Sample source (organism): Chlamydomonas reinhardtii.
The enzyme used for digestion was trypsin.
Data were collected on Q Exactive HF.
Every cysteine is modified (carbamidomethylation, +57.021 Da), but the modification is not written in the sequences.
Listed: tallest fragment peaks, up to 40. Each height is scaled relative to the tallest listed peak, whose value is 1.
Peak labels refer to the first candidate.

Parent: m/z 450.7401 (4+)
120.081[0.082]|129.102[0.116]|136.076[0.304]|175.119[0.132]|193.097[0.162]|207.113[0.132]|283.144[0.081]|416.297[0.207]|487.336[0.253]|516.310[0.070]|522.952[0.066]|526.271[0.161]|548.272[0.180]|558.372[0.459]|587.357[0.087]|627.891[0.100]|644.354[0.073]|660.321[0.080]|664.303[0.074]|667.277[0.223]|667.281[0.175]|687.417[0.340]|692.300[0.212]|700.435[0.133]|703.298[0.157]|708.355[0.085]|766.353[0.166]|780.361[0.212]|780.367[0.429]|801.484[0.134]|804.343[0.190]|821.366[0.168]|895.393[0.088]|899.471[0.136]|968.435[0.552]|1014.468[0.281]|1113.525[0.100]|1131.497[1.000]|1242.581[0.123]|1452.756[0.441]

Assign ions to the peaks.
  175.119 y1 +R
  416.297 y3 +LK
  487.336 y4 +A
  558.372 y5 +A
  687.417 y6 +E
  1452.756 y12
  1014.468 b8
  1113.525 b9 +V
  1242.581 b10 +E
  548.272 b9-18^2
  207.113 a2
  136.076 Y immonium

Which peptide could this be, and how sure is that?
AYLHREEDVEAALKR
Chance of being right: 99%

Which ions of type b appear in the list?
b8, b9 and b10.